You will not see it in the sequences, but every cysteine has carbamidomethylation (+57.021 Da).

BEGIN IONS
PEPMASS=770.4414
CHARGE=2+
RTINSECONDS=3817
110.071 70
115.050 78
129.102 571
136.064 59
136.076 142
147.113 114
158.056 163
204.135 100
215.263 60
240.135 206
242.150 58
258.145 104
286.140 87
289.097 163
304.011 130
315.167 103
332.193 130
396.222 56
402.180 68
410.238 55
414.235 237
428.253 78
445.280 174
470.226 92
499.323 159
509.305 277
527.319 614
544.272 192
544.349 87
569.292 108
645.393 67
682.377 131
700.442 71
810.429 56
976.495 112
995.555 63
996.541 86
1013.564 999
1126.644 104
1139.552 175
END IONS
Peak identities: y1+ at 147.113; y2+ at 204.135; y3+ at 332.193; y4+ at 445.280; y5+ at 544.349; y7+ at 700.442; y10+ at 1013.564; y11+ at 1126.644; b3+ at 286.140; b4+ at 414.235; b5+ at 527.319; b10+ at 996.541; y3-NH3+ at 315.167; y4-NH3+ at 428.253; y10-H2O+ at 995.555; b4-H2O+ at 396.222; b5-H2O+ at 509.305; a2+ at 129.102; a3+ at 258.145; a5+ at 499.323; internal LQ at 242.150; internal PTDGV at 470.226; internal PTDGVV at 569.292
Call: VGEKIPTDGVVLQGK
ID confidence: 99%
Mods: none
Elemental formula: C68H118N18O22
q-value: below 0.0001
Observed mass: 1538.868 Da
Stretches of unproven order: V1-E3, P6-D8, G9-V10

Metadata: Organism of origin: Helicobacter cinaedi CCUG 18818 = ATCC BAA-847. Proteome of Helicobacter cinaedi strain BAA-847 was profiled under standard culture conditions and after 24 h infection of M1-type macrophages derived from donor blood, to find proteins linked to pathogenicity and foam cell formation. Sample conditions: strain: ATCC BAA-847. Protein digestion was performed with trypsin. The data come from Q Exactive HF.